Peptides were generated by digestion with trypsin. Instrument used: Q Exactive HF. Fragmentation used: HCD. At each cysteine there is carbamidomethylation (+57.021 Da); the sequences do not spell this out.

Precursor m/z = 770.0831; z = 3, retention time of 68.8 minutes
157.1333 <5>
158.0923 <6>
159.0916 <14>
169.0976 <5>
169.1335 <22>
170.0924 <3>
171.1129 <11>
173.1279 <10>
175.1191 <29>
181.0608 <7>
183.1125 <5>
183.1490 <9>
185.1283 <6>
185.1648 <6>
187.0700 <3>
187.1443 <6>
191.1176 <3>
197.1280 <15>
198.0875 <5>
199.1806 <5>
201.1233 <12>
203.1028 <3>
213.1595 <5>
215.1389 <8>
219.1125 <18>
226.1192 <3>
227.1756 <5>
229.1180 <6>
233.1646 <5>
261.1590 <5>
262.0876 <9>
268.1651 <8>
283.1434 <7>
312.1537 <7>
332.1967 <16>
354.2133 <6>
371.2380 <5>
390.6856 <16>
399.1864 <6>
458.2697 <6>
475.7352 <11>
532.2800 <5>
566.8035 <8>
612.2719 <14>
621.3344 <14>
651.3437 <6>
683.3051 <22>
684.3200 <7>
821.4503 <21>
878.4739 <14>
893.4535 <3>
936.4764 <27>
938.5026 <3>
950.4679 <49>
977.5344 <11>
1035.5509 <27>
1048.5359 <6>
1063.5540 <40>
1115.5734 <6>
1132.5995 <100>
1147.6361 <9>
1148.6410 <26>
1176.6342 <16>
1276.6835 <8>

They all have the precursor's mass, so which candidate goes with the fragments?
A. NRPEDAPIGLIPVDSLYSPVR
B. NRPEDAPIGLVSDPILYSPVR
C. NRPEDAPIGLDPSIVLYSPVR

Select A (NRPEDAPIGLIPVDSLYSPVR). Series b and y, matched ions: 18 for A, 12 for B and 12 for C.

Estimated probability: 0.99
Matched peaks:
175.1191	y1
371.2380	y3
458.2697	y4
621.3344	y5
821.4503	y7
936.4764	y8
1035.5509	y9
1132.5995	y10
566.8035	y10++
612.2719	b5
683.3051	b6
390.6856	b7++
893.4535	b8
950.4679	b9
475.7352	b9++
1063.5540	b10
532.2800	b10++
1176.6342	b11
158.0923	y1-NH3
354.2133	y3-NH3
1115.5734	y10-NH3
1148.6410	a11
169.0976	AP internal
169.1335	PV-CO internal
171.1129	IG internal
173.1279	SL-CO internal
183.1125	SL-H2O internal
187.0700	DA internal
197.1280	PV internal
199.1806	LI-CO internal
201.1233	SL internal
227.1756	LI internal
268.1651	PIG internal
312.1537	PVD internal
399.1864	PVDS internal